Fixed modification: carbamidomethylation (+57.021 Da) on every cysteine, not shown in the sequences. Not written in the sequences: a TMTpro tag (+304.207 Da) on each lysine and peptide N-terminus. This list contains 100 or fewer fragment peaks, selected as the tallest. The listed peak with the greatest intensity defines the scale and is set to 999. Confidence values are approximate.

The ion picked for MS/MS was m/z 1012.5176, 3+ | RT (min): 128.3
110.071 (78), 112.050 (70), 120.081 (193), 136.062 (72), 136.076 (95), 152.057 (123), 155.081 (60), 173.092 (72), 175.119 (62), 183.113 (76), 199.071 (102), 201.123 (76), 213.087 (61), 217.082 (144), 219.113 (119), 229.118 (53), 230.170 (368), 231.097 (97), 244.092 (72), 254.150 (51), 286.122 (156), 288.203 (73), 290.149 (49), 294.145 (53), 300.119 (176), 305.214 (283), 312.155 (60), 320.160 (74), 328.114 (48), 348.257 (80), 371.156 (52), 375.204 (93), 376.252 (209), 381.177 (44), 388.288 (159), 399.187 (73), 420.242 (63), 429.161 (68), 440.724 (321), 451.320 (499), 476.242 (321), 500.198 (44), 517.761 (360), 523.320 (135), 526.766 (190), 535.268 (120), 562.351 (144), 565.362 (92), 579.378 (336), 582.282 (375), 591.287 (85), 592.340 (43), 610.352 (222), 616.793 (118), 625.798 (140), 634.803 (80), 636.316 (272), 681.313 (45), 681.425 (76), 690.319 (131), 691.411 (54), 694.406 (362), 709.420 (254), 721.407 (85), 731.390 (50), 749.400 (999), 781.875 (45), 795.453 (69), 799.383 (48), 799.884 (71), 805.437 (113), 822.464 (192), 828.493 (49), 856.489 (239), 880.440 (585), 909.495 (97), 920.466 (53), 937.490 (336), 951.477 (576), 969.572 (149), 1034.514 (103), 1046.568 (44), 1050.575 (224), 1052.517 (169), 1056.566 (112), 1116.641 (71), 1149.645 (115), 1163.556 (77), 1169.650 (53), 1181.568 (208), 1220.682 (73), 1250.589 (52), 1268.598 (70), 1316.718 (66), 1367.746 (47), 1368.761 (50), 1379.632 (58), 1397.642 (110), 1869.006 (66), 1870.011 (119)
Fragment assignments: y1 +K = 451.320, y2 +Q = 579.378, y3 +D = 694.406, y4 +Q = 822.464, y5 +D = 937.490, y6 +L = 1050.575, y7 +V = 1149.645, y8 +A = 1220.682, y9 +F = 1367.746, b1 +D = 420.242, b2 +D = 535.268, b3 +T = 636.316, b4 +I = 749.400, b5 +M = 880.440, b6 +A = 951.477, b7 +T = 1052.517, b8 +E = 1181.568, b9 +S = 1268.598, b10 +E = 1397.642, y2-NH3 = 562.351, y4-NH3 = 805.437, y5-NH3 = 920.466, b4-H2O = 731.390, b7-H2O = 1034.514, b8-H2O = 1163.556, b9-H2O = 1250.589, b10-H2O = 1379.632, a4 = 721.407, int(AT-H2O) = 155.081, int(AT) = 173.092, int(VT-H2O) = 183.113, int(DT-H2O) = 199.071, int(VT) = 201.123, int(TE-H2O) = 213.087, int(DT) = 217.082, int(AF) = 219.113, int(EV) = 229.118, int(TE) = 231.097, int(DQ) = 244.092, int(AFA) = 290.149, int(TAF) = 320.160, imm. F = 120.081, whole tag = 305.214
ID: DDTIMATESEVTAFAVLDQDQK 0.99
Modifications: only the fixed ones
Elemental formula: C118[13C]14H213N27[15N]4O47S
Share of listed intensity explained: 53%
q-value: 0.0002
Protein: Adenosine kinase (ADK, P55263)
Species: Homo sapiens
Precursor neutral mass: 3034.531 Da
Probable second peptide in the scan: AFSVFLFNTENK (2+, m/z 1013.07): b2 = 523.320, y2 = 565.362, b3 = 610.352, b4 = 709.420, y4 = 795.453, b5 = 856.489, y5 = 909.495, b6 = 969.572, y6 = 1056.566, b7 = 1116.641, y7 = 1169.650, y8 = 1316.718

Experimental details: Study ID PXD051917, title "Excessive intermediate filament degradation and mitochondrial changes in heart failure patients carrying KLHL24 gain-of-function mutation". Organism of origin: Homo sapiens. Proteins were subjected to digestion with trypsin. Acquisition: HCD on Orbitrap Exploris 480.